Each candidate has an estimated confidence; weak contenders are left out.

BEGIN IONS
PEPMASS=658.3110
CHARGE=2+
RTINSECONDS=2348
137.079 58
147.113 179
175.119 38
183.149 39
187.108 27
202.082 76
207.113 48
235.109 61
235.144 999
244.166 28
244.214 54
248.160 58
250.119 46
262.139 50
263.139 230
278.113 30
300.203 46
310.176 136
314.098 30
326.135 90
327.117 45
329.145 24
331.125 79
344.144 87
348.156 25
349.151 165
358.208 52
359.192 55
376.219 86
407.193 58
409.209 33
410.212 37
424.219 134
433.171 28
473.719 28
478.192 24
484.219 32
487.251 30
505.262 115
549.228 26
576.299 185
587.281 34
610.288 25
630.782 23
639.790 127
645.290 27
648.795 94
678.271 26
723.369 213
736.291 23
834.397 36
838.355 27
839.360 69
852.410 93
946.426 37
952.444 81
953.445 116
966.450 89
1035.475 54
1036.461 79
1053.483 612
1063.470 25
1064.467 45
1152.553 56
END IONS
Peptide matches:
1. YVSNEFAEQTK (99%)
Mods: none
Elemental formula: C58H86N14O21
Precursor mass error: -1.3 ppm
Backbone bonds with an ion: 10 of 10
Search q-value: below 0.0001
From protein: Rab family GTPase (EHI_164900, C4M1Y3)
Order not fixed by the main ion series: none
Fragment matches:
147.113,y1
187.108,internal VS
202.082,internal SN
235.144,a2
248.160,y2
263.139,b2
329.145,internal AEQ
331.125,internal SNE
348.156,internal EFA
358.208,y3-H2O
359.192,y3-NH3
376.219,y3
478.192,internal SNEF
487.251,y4-H2O
505.262,y4
576.299,y5
723.369,y6
834.397,y7-H2O
852.410,y7
966.450,y8
1035.475,y9-H2O
1036.461,y9-NH3
1053.483,y9
1152.553,y10

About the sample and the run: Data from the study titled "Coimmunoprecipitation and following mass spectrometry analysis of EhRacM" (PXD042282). Sample from Entamoeba histolytica HM-1:IMSS. Sample details: strain: HM-1:IMSS; material: trophozoites; genotype: empty vector (pEhEx-HA mock); treatment: DSP crosslinking; medium: BIS medium; extract: anti-HA co-immunoprecipitation eluate. The protease here was trypsin. What were the spectra measured on? Orbitrap Fusion Lumos.